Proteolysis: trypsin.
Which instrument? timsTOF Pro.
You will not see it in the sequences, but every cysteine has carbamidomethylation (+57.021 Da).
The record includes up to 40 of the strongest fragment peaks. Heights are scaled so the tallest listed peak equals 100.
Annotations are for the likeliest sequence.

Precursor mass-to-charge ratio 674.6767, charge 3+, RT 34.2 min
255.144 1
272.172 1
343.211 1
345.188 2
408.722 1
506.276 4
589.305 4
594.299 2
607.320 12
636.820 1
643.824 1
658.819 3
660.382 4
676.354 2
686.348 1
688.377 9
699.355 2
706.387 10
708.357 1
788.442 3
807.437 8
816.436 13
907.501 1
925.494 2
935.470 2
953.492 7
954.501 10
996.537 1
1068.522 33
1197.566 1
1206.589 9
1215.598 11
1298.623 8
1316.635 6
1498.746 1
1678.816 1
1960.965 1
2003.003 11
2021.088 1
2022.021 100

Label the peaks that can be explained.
{"272.172": "y2 +PR", "343.211": "y3 +A", "506.276": "y4 +Y", "607.320": "y5 +T", "706.387": "y6 +V", "807.437": "y7 +T", "954.501": "y8 +F", "1206.589": "y10 +HD", "345.188": "b3 +STR", "589.305": "b5 +PF", "688.377": "b6 +V", "816.436": "b7 +Q", "408.722": "b7²⁺", "953.492": "b8 +H", "1068.522": "b9 +D", "1215.598": "b10 +F", "1316.635": "b11 +T", "658.819": "b11²⁺", "708.357": "b12²⁺ +V", "255.144": "y2-NH3", "1298.623": "b11-H2O", "699.355": "b12-H2O²⁺", "1498.746": "b13-H2O", "660.382": "a6", "788.442": "a7", "925.494": "a8", "2022.021": "p"}

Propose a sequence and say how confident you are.
- STRPFVQHDFTVTYAPR, 0.99

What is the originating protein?
TonB-dependent outer membrane receptor ChvT (chvT, A0A0H3CCA6), residues 1033 to 1049.

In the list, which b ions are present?
b3, b5, b6, b7, b8, b9, b10, b11 and b12.

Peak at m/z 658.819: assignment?
The peak at m/z 658.819 is assigned to b11²⁺, which represents the first 11 residues (STRPFVQHDFT), charge 2+.

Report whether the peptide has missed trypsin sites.
None present.